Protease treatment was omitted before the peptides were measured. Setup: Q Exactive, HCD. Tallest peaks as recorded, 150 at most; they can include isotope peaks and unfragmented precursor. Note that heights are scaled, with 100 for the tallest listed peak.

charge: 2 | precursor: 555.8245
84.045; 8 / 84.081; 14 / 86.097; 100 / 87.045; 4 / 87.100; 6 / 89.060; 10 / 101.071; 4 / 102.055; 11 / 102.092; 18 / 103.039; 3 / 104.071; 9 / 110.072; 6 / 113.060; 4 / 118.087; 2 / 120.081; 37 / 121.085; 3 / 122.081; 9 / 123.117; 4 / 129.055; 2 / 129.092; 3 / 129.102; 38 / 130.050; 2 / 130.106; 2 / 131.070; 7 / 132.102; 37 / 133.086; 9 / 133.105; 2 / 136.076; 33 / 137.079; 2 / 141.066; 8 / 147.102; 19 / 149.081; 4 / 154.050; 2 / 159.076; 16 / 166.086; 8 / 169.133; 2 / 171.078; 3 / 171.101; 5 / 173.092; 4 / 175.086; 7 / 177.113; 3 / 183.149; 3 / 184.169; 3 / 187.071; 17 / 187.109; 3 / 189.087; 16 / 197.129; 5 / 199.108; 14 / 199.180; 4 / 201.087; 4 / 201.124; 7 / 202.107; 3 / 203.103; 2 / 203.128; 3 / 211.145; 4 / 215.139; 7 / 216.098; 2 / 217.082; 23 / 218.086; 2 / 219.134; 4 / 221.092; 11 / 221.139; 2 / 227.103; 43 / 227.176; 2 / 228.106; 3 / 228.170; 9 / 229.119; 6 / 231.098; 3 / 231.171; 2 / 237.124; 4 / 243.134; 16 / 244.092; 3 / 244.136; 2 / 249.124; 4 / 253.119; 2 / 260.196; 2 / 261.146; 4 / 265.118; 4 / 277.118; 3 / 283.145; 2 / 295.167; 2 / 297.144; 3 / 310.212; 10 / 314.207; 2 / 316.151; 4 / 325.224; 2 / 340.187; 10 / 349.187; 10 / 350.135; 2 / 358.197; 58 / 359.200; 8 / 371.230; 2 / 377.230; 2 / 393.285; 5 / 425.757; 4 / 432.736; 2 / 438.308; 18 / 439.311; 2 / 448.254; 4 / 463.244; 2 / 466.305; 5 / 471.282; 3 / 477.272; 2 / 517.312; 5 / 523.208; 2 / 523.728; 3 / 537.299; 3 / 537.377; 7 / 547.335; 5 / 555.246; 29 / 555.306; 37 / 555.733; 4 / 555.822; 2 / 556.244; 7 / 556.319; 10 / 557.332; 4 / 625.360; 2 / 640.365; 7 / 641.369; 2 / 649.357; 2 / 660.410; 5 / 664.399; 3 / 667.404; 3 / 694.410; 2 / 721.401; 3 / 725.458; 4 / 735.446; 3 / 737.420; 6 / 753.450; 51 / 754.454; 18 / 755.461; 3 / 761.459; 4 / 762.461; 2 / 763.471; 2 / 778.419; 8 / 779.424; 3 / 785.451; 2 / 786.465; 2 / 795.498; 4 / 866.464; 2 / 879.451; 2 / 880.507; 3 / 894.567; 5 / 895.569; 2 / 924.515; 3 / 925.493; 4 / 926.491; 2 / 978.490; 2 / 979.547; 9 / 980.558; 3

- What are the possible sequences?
    SEVKPVLPEL, 99%

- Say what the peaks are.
  132.102 -> y1, 261.146 -> y2, 358.197 -> y3, 471.282 -> y4, 667.404 -> y6, 795.498 -> y7, 894.567 -> y8, 217.082 -> b2, 316.151 -> b3, 640.365 -> b6, 753.450 -> b7, 377.230 -> b7^2, 425.757 -> b8^2, 979.547 -> b9, 243.134 -> y2-H2O, 340.187 -> y3-H2O, 735.446 -> b7-H2O, 189.087 -> a2, 725.458 -> a7, 555.822 -> prec^2, 310.212 -> int. PVL, 325.224 -> int. VKP, 438.308 -> int. KPVL, 84.045 -> imm E-H2O, 84.081 -> imm K-NH3, 86.097 -> imm L/I, 102.055 -> imm E, 87.100 -> imm L/I M+1, 133.105 -> y1 M+1, 218.086 -> b2 M+1, 244.136 -> y2-H2O M+1, 359.200 -> y3 M+1, 439.311 -> int. KPVL M+1, 641.369 -> b6 M+1, 754.454 -> b7 M+1, 755.461 -> b7 M+2, 895.569 -> y8 M+1, 980.558 -> b9 M+1

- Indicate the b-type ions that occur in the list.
  b2, b3, b6, b7, b8 and b9.

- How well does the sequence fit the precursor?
  That is an error of +1.1 ppm, since the calculated m/z is 555.8239.

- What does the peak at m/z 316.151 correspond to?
  m/z 316.151 is identified as b3, representing the first 3 residues (SEV), charge 1+.

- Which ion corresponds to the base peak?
  The signal at m/z 86.097 corresponds to imm L/I, namely the immonium ion of leucine or isoleucine.